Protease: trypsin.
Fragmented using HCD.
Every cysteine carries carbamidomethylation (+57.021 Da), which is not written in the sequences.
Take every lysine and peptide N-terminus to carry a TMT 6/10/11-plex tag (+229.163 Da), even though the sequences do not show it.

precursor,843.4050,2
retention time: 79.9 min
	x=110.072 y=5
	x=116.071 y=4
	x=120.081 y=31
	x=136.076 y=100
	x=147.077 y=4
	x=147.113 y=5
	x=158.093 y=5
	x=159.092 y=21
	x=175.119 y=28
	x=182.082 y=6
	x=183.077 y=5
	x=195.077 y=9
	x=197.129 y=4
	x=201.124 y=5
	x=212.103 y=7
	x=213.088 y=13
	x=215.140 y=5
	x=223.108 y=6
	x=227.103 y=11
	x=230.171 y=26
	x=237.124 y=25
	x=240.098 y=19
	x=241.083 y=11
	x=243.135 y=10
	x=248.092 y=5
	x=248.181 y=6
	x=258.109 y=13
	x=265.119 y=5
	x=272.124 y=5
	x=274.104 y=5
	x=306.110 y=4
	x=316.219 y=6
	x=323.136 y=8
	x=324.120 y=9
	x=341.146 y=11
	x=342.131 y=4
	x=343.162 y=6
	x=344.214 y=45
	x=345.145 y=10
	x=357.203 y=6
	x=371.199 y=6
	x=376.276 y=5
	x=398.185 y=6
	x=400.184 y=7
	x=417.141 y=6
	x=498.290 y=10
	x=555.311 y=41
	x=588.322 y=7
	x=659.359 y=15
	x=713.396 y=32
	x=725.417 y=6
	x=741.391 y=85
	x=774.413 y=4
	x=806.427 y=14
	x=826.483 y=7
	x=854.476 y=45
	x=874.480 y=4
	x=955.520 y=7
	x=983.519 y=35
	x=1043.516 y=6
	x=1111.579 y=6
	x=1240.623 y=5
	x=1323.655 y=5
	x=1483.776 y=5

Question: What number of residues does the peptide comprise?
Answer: 12 amino acid residues.

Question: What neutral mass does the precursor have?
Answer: 1684.795 Da = 2 × (m/z − 1.00728).

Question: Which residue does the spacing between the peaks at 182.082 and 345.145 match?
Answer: Here the gap is 163.063, a match for tyrosine (Y) with its residue mass of 163.063.

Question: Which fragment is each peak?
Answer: y1 +Y at 182.082; y2 +Y at 345.145; b1 +N at 344.214; b3 +PG at 498.290; b4 +G at 555.311; b5 +W at 741.391; b6 +L at 854.476; b7 +E at 983.519; b8 +Q at 1111.579; b9 +E at 1240.623; b10-H2O at 1323.655; a1 at 316.219; a5 at 713.396; a6 at 826.483; a7 at 955.520; internal-PGG at 212.103; internal-LE-CO at 215.140; internal-TY-CO at 237.124; internal-EQ-H2O at 240.098; internal-LE at 243.135; internal-EQ at 258.109; internal-TY at 265.119; internal-PGGW at 398.185; Y immonium at 136.076; W immonium at 159.092; whole tag at 230.171

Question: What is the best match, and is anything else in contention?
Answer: NPGGWLEQETYY
ID confidence: 0.99